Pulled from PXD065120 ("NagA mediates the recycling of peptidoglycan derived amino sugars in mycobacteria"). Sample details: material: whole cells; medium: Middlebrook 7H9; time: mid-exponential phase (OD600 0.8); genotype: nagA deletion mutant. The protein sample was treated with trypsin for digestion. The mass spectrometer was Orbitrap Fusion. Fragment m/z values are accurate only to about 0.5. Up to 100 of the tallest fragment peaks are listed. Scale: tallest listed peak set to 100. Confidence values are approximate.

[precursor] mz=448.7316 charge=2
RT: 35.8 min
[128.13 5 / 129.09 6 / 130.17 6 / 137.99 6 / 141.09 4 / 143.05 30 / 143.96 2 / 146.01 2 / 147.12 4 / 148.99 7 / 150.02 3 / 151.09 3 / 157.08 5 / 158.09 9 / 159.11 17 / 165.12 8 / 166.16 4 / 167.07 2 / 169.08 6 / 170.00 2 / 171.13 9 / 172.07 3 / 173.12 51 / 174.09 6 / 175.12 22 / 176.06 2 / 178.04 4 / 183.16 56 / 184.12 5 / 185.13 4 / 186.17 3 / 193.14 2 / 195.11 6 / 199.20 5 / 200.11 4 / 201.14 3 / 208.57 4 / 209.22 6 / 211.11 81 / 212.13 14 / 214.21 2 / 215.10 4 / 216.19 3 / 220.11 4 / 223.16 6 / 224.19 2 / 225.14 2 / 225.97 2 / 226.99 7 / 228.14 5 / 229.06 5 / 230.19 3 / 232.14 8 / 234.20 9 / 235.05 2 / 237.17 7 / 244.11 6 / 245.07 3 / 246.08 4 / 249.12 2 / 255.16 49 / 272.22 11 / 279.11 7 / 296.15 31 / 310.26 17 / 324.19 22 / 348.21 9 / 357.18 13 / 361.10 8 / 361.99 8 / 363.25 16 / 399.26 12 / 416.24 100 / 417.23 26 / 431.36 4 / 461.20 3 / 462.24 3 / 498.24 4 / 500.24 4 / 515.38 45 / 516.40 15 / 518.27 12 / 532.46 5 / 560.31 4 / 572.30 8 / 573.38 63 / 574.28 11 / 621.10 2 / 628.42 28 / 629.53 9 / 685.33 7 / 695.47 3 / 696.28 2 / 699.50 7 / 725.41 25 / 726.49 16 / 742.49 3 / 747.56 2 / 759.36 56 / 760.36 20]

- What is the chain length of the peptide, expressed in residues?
  Peptide length = 7 residues.

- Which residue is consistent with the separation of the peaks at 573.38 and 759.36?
  A difference of 185.98 is observed; it matches tryptophan (W), residue mass 186.08.

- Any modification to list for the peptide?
  None.

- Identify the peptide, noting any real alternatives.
  - HWGLMPR, 0.98

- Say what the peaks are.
    175.12 y1
  272.22 y2
  573.38 y5
  759.36 y6
  324.19 b2
  158.09 y1-NH3
  255.16 y2-NH3
  363.25 b3-H2O
  296.15 a2
  159.11 Imm-W
  574.28 y5 isotope
  760.36 y6 isotope

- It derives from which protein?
  L-lactate 2-monooxygenase (MSMEI_3870, I7FNP4), residues 65 to 71.

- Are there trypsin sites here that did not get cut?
  No.

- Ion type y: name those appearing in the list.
  y1, y2, y5 and y6.